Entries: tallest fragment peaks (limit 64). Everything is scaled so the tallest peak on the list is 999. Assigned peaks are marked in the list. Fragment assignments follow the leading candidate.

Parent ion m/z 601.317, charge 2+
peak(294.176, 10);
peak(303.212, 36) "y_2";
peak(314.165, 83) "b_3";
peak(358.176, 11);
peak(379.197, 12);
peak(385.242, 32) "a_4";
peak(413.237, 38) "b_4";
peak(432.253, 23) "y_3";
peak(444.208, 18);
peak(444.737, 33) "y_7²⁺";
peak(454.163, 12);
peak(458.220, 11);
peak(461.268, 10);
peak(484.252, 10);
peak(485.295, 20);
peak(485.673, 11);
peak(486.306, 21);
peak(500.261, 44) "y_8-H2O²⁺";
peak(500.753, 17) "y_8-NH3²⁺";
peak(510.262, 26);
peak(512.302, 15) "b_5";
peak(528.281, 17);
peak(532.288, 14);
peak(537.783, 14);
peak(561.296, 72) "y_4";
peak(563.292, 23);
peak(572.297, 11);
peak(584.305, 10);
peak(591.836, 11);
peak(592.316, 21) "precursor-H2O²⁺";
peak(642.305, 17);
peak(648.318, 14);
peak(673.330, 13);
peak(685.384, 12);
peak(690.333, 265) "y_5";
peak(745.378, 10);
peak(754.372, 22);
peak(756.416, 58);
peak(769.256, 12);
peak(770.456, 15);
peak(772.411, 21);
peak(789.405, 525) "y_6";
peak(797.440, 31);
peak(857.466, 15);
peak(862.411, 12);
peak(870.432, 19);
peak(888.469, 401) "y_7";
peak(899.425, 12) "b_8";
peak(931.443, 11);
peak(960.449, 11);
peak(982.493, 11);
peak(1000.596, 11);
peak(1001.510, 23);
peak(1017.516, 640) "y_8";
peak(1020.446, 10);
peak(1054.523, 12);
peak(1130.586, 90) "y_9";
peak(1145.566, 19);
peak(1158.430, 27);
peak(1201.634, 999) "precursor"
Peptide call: AIEVVEEEKR, probability 99%
Modifications: none
Chemical formula: C51H88N14O19
Calculated mass: 1200.6350 Da
Explained intensity: 83%
Cleavages seen: 8 of 9
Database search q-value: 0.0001
Source protein: Spindle assembly checkpoint component MAD1 (PDIGIT_LOCUS7673, A0A9W4XVJ4)
Residues: 267-276
Stretches of unproven order: K9-R10

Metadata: The sample comes from Periconia digitata. Conditions of this sample: strain: Y3 (CNCM I-4278); material: mycelium. Digestion protease: trypsin. Source instrument: timsTOF Pro.